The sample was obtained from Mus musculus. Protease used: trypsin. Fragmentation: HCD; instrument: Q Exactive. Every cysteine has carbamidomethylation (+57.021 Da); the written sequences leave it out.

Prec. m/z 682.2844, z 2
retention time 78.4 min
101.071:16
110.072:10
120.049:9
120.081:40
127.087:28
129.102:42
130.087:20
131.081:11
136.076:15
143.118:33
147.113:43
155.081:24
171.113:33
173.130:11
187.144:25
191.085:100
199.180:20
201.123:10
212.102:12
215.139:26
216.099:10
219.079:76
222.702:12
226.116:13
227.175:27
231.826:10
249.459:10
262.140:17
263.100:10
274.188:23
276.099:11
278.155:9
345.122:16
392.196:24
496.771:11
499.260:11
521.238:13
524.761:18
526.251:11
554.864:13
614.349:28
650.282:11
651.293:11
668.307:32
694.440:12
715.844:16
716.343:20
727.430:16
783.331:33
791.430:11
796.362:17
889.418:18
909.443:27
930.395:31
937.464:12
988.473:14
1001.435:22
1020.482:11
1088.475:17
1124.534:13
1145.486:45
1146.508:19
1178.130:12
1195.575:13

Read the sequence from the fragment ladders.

Precursor m/z = 682.2844, charge = 2+, neutral mass = 1362.554 Da.

From a start of water plus a proton (19.018), the y ions read from the C-terminal end:
y1 147.113: +128.095 = K
y2 278.155: +131.042 = M
y3 392.196: +114.041 = N
y4 521.238: +129.042 = E
y5 668.307: +147.069 = F
y6 783.331: +115.024 = D
y7 930.395: +147.064 = F
y8 1001.435: +71.040 = A
y9 1088.475: +87.040 = S
y10 1145.486: +57.011 = G
What remains between the final y ion and the whole peptide (MH+)? 218.08 = possibly A + M(+15.99), or M + S (order not shown)

Start at 1.007 (a proton) and follow the b series from the N-terminus:
b2 219.079: +218.072 = possibly A + M(+15.99), or M + S (order not shown)
b3 276.099: +57.020 = G

Putting the steps together: [gap 218.072]GSAFDFENMK. This is not a full sequence.

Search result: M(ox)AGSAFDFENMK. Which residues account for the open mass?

M(ox)A weighs 218.073, for the gap of 218.072.
The peptide's calculated mass is 1362.558 Da.

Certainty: 99%
Fragment ions: {"a2": 191.085, "b2": 219.079, "y10": 1145.486, "y1": 147.113, "y1-H2O": 129.102, "imm F": 120.081, "y6": 783.331, "y5": 668.307, "y7": 930.395, "y3": 392.196, "b2-CH4SO": 155.081, "y8": 1001.435, "y1-NH3": 130.087, "y9": 1088.475, "b4-H2O": 345.122, "y4": 521.238, "b3-CH4SO": 212.102, "precursor-CH4SO 2+": 650.282, "b3": 276.099, "int. AGS": 216.099, "int. FD": 263.100, "y2": 278.155, "a1": 120.049}